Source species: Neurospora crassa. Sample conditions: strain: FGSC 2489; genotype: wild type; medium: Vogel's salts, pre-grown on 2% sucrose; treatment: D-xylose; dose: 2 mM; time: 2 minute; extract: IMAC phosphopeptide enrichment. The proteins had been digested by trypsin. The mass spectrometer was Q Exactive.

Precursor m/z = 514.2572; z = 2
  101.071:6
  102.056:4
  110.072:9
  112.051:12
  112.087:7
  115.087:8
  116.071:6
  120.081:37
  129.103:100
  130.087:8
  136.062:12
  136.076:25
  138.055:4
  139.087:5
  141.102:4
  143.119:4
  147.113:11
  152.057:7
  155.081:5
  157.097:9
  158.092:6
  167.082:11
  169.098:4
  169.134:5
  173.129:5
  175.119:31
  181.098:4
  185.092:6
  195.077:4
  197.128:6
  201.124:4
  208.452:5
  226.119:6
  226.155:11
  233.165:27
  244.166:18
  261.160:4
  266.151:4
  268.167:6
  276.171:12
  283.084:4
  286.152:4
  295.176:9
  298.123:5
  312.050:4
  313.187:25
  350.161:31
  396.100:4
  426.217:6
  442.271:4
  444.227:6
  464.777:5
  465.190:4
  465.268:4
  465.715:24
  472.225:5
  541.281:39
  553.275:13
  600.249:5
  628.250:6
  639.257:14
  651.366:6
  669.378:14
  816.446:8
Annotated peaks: 129.103 y1-H2O, 541.281 y5-H3PO4, 120.081 Imm-F, 233.165 a2, 313.187 y3-H3PO4, 244.166 y2, 639.257 y5, 669.378 y6-H3PO4, 147.113 y1, 226.155 y2-H2O, 130.087 y1-NH3, 816.446 y7-H3PO4, 444.227 y4-H3PO4, 261.160 b2, 465.268 parent-H3PO4++, 396.100 PMS[Phospho] internal
Candidates:
  IFKPMS[Phospho]PK (99%)
PTMs: phosphorylation on S6; Theoretical neutral mass: 1026.4973 Da; Error: +2.4 ppm; Matched intensity: 47%; Backbone bonds with an ion: 4 of 7; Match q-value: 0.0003; Source protein: Fso1 (so, Q7SDK1); Location: 34-41; Protein's organism: Neurospora crassa; Observed mass: 1026.500 Da; Stretches of unproven order: I1-F2, P4-S6